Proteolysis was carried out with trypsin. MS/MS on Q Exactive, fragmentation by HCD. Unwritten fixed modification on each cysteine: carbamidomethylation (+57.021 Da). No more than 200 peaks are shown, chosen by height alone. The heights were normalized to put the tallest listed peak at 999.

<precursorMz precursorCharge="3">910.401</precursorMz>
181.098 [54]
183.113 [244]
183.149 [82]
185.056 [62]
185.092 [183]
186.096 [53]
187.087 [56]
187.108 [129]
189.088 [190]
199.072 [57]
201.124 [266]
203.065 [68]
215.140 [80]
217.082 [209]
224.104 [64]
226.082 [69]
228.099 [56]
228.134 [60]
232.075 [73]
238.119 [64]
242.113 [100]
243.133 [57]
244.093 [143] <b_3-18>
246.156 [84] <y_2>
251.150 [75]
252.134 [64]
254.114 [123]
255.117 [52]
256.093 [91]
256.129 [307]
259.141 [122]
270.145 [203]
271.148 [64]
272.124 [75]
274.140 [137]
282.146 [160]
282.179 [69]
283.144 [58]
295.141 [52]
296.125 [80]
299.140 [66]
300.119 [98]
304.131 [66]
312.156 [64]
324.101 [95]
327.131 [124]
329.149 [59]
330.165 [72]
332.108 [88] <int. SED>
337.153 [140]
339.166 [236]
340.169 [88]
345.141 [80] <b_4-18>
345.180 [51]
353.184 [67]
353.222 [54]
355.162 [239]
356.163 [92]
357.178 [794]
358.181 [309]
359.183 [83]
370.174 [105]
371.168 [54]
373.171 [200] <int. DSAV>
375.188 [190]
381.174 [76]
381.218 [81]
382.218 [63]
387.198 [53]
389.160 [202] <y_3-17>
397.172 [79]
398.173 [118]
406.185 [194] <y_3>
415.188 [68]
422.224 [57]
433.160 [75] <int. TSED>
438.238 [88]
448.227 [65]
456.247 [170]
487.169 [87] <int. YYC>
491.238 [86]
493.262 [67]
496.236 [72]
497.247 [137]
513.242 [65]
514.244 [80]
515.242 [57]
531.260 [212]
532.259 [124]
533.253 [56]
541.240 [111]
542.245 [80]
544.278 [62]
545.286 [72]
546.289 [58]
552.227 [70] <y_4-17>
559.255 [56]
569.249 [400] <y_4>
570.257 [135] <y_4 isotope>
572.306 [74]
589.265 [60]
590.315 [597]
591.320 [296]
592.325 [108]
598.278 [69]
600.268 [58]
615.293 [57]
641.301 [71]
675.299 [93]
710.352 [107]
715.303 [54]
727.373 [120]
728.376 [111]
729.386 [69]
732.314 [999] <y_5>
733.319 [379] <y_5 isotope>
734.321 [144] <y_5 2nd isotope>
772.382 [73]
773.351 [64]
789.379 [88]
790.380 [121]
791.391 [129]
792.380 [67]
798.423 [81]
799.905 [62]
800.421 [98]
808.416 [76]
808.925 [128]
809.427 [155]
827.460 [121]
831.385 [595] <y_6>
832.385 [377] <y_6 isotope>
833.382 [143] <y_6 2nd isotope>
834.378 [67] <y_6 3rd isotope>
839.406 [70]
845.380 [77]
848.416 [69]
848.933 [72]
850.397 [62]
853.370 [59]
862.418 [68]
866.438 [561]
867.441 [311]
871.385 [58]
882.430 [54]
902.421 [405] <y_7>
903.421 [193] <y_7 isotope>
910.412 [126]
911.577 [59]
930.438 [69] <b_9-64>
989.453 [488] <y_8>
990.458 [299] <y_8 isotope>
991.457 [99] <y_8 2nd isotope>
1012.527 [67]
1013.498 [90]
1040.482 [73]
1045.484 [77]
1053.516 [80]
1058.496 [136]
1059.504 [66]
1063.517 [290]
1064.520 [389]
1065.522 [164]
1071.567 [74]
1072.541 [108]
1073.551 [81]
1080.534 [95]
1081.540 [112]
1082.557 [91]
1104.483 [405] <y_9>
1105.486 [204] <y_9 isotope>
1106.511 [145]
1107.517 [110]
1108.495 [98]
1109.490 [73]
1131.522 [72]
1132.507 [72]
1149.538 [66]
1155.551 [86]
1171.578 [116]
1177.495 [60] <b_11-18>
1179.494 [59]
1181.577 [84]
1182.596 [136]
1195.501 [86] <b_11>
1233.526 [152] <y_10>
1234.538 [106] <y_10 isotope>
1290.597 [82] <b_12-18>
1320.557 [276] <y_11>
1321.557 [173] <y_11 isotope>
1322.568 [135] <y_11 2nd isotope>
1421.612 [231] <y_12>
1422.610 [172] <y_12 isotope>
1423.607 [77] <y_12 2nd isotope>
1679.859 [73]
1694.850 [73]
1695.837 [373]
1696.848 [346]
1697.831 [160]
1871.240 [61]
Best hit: SSSTAYM[Oxidation]HLNSLTSEDSAVYYCAR (confidence 99%)
Chemical formula: C114H173N31O43S2; Backbone bonds with an ion: 12 of 23; Order not fixed by the main ion series: S1-S11, A23-R24